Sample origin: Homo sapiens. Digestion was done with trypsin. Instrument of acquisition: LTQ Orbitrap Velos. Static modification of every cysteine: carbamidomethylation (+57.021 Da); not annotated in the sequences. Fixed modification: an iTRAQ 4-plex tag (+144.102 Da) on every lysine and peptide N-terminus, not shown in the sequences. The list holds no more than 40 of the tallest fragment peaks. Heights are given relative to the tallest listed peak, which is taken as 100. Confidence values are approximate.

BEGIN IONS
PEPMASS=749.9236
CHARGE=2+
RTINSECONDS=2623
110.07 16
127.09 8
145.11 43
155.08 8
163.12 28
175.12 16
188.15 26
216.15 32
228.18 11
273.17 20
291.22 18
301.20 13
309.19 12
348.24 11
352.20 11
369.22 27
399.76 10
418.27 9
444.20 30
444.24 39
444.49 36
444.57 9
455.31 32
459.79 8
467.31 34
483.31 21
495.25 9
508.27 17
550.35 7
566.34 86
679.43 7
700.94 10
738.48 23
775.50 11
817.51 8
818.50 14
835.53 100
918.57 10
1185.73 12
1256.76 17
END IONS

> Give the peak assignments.
m/z 175.12: y1 +R
m/z 369.22: y3 +PP
m/z 738.48: y5 +PK
m/z 835.53: y6 +P
m/z 418.27: y6 2+
m/z 216.15: b1 +A
m/z 273.17: b2 +G
m/z 483.31: b4 +PL
m/z 818.50: y6-NH3
m/z 918.57: y7-H3PO4
m/z 459.79: y7-H3PO4 2+
m/z 1185.73: y10-H3PO4
m/z 566.34: b5-H3PO4
m/z 188.15: a1
m/z 455.31: a4
m/z 700.94: parent-H3PO4 2+
m/z 127.09: internal GP-CO
m/z 155.08: internal GP
m/z 467.31: internal PPK
m/z 145.11: tag ion

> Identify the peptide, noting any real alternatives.
- AGPLT(+79.97)PPKPPR, probability 0.99

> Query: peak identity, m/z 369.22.
m/z 369.22, ion y3, the last 3 residues (PPR), charge 1+.

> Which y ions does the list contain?
y1, y3, y5 and y6.

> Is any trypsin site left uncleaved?
Zero missed sites.